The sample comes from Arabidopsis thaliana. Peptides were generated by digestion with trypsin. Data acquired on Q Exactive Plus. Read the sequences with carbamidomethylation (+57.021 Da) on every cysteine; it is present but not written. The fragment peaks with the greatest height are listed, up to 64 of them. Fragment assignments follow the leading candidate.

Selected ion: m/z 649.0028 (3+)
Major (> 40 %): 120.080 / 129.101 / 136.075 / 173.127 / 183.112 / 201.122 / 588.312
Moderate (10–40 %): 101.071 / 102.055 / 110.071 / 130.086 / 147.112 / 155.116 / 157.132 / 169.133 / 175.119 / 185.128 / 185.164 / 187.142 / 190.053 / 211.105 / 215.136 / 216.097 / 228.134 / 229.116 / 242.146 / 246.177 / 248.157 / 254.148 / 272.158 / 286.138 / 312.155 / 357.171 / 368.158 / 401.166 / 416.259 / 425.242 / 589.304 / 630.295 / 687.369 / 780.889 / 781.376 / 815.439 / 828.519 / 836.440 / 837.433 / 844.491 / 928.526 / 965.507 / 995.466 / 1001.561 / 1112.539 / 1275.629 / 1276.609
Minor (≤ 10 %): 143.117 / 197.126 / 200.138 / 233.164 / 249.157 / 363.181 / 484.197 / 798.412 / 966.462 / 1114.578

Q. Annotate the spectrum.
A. 102.06 imm. E, 120.08 imm. F, 129.10 y(1)-H2O+, 130.09 y(1)-NH3+, 136.08 imm. Y, 147.11 y(1)+, 157.13 int(AL-CO), 173.13 a(2)+, 183.11 b(2)-H2O+, 185.13 int(AL), 201.12 b(2)+, 229.12 int(DL), 246.18 y(2)+, 254.15 b(3)-H2O+, 272.16 b(3)+, 286.14 int(LGD), 780.89 y(13)++, 815.44 b(8)-H2O+, 836.44 y(7)+, 837.43 y(14)++, 965.51 y(8)+, 1112.54 y(9)+, 1275.63 y(10)+

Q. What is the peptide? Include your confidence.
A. LSALGDLYFEGKEFEVK
Estimated confidence: near certain

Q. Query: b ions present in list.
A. b2 and b3.

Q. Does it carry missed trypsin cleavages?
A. Yes, 1: after K12.

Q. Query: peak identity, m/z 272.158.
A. The identity of the m/z 272.158 peak is b(3)+: the first 3 residues (LSA), charge 1+.

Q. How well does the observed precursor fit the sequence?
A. Calculated m/z: 649.0033; error: -0.8 ppm.